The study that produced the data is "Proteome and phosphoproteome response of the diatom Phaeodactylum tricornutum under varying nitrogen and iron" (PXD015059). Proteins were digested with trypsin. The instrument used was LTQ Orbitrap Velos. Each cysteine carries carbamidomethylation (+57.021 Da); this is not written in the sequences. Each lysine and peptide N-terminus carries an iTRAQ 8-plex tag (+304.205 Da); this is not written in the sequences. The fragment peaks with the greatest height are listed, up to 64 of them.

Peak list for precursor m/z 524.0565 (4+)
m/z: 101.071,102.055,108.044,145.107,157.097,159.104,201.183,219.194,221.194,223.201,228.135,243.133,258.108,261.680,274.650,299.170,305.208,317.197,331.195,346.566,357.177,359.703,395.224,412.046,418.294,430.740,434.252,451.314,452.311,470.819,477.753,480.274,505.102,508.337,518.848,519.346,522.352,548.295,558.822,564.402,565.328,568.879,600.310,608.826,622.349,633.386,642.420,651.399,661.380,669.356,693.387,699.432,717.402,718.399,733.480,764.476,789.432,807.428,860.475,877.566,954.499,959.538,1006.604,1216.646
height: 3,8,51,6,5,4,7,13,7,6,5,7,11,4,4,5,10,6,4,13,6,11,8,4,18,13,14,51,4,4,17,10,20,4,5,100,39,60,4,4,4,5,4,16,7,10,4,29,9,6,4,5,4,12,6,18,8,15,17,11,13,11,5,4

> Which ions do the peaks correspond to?
imm. Q	101.071
imm. E	102.055
y2++	261.680
whole tag	305.208
y3-H2O++	317.197
b4++	359.703
b1	434.252
y1	451.314
b6++	480.274
y2	522.352
y7-H2O++	558.822
b8-NH3++	600.310
b8++	608.826
y3-H2O	633.386
y3	651.399
b4	718.399
y4	764.476
y5	877.566
b6	959.538
b8	1216.646

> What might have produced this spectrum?
  EAGRQIEQLLEAK | secure

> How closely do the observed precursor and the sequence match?
The calculated m/z equals 524.0598; accordingly, the error equals -6.3 ppm.

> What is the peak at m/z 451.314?
What appears at m/z 451.314 is y1, namely the last residue (K), charge 1+.